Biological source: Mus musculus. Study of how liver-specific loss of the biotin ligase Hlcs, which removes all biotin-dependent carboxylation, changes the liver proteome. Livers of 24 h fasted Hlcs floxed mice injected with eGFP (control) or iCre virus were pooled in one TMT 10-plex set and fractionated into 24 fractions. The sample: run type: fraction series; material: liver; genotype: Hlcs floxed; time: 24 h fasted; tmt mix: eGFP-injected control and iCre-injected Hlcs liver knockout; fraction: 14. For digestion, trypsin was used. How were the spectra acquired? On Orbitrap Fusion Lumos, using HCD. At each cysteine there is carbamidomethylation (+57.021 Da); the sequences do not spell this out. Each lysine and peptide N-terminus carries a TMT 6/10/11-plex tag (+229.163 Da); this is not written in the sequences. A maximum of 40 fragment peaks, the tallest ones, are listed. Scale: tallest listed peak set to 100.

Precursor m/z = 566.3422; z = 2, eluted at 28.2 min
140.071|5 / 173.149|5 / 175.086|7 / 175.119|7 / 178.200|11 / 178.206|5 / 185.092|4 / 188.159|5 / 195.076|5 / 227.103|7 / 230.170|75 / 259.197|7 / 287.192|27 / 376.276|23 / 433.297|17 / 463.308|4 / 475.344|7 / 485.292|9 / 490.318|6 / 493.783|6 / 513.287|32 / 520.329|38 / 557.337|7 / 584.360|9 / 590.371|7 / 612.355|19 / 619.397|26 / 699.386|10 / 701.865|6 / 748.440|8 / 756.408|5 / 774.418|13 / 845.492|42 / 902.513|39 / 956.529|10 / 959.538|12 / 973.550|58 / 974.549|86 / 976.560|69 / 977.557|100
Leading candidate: GPEVSGK
Conf.: 99%
Modifications: only the fixed ones
Molecular formula: C44[13C]8H88N10[15N]2O15
Mass error: -0.2 ppm
Bond coverage: 6 of 6
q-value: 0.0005
Protein: REST corepressor 1 (Rcor1, Q8CFE3)
Position in protein: 8-14
Protein's organism: Mus musculus
Measured neutral mass: 1130.670 Da
Annotation:
230.170	cleaved tag
259.197	a1
287.192	b1
376.276	y1
433.297	y2
485.292	a3
513.287	b3
520.329	y3
557.337	parent-H2O^2
584.360	a4
612.355	b4
619.397	y4
699.386	b5
748.440	y5
756.408	b6
845.492	y6